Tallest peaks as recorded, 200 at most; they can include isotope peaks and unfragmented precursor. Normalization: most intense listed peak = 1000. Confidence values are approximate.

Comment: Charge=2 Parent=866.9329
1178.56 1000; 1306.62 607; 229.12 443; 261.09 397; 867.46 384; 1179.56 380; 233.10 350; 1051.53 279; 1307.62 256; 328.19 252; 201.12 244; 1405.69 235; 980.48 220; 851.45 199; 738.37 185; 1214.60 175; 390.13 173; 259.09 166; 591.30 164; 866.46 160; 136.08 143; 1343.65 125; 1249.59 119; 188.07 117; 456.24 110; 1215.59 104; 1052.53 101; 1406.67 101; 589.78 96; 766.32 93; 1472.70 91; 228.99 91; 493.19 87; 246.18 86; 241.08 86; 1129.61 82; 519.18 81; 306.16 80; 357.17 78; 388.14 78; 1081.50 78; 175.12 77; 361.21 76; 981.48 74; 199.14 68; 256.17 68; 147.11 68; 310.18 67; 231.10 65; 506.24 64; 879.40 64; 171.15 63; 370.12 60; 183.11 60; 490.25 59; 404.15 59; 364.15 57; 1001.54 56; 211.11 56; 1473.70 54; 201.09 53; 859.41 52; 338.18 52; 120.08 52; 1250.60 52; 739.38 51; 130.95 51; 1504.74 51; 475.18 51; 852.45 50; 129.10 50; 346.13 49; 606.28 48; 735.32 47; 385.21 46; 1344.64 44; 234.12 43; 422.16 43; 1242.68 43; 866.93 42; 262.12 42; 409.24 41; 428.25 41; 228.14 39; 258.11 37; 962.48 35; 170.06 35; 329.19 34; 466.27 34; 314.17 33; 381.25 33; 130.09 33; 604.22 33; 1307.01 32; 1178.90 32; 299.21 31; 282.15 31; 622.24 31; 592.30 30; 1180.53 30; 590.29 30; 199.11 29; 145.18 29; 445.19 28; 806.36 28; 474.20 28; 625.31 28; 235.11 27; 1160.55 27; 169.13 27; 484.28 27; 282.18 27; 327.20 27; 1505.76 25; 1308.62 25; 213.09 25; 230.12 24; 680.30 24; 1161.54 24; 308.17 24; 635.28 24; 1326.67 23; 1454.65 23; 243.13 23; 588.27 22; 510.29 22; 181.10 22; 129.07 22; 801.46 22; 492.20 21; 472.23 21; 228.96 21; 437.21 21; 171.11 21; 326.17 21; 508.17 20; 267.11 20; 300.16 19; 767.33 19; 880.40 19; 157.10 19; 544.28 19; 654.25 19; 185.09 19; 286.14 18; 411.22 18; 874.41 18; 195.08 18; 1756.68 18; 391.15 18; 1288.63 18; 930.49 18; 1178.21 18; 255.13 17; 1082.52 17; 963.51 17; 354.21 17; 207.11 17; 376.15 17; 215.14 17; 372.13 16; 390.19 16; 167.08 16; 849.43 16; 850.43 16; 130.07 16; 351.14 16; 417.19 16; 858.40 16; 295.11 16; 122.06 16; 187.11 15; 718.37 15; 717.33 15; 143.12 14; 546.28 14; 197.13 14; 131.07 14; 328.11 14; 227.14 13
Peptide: EVVVGAPTTLMEAEMR
Match confidence: confident
Could also be: none close
Modified residues: none
Formula: C73H125N19O25S2
Cleavages seen: 12 of 15
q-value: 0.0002
Order not fixed by the main ion series: E1-V2, A13-E14
Matched peaks: 175.12 is y1+ | 201.12 is a2+ | 211.11 is b2-H2O+ | 228.14 is int VGA | 229.12 is b2+ | 230.12 is b2+ 13C | 256.17 is int VVG | 282.15 is int PTT-H2O | 300.16 is int PTT | 306.16 is y2+ | 310.18 is b3-H2O+ | 327.20 is int VVGA | 328.19 is b3+ | 329.19 is b3+ 13C | 409.24 is b4-H2O+ | 417.19 is y3-H2O+ | 466.27 is b5-H2O+ | 484.28 is b5+ | 506.24 is y4+ | 544.28 is int PTTLM | 589.78 is y10++ | 590.29 is y10++ 13C | 635.28 is y5+ | 766.32 is y6+ | 767.33 is y6+ 13C | 879.40 is y7+ | 880.40 is y7+ 13C | 1081.50 is y9+ | 1160.55 is y10-H2O+ | 1178.56 is y10+ | 1179.56 is y10+ 13C | 1249.59 is y11+ | 1250.60 is y11+ 13C | 1306.62 is y12+ | 1307.62 is y12+ 13C | 1308.62 is y12+ 13C2 | 1405.69 is y13+ | 1504.74 is y14+

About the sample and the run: Sample conditions: organism: Metallosphaera javensis; material: whole cells; treatment: none (host monoculture). Protein digestion was performed with trypsin. Measured on Orbitrap Exploris 480 (HCD).